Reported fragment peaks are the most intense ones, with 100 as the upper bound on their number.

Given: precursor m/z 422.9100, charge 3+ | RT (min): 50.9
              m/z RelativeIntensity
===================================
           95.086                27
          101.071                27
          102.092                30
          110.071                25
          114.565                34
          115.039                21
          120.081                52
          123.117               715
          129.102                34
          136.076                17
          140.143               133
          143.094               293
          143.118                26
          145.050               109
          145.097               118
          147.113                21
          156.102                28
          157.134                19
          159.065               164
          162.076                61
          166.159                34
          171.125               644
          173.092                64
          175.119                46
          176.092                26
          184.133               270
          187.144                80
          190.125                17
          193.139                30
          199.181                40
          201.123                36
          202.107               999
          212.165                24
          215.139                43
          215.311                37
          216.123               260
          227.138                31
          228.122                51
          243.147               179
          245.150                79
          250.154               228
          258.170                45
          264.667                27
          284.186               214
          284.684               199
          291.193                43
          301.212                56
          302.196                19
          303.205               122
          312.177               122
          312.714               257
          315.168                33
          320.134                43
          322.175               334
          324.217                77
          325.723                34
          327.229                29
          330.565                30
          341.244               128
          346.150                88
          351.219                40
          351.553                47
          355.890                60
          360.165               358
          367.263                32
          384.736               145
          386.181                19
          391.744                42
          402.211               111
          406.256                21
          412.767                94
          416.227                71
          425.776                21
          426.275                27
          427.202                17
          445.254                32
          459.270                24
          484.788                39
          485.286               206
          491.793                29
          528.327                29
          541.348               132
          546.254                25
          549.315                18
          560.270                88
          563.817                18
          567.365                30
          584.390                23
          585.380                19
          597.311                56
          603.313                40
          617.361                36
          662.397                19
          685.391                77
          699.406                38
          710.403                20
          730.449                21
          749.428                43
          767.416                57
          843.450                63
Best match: TALTIGIAVDHR (90%)
PTMs: none
Formula: C55H95N17O17
Bonds covered: 7 of 11
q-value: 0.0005
Species: Ectocarpus siliculosus
Residues whose order the peaks leave open: T1-A2, L3-I5, A8-V9
Ions assigned: 312.177 y2, 145.097 a2, 173.092 b2, 767.416 y7, 597.311 y5, 175.119 y1, 110.071 imm H, 710.403 y6, 427.202 y3

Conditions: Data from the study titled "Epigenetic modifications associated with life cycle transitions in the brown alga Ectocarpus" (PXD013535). The sample was prepared from Ectocarpus siliculosus. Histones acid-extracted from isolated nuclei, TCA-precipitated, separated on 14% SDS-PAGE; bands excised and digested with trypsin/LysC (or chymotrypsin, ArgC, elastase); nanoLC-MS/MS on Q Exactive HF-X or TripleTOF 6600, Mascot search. Experimental condition: strain: Ec32; material: histones from isolated nuclei; extract: acid-extracted histones, SDS-PAGE gel band, protease digest. Digestion: trypsin. The fragmentation method was HCD, and the measurements were made on Q Exactive HF-X.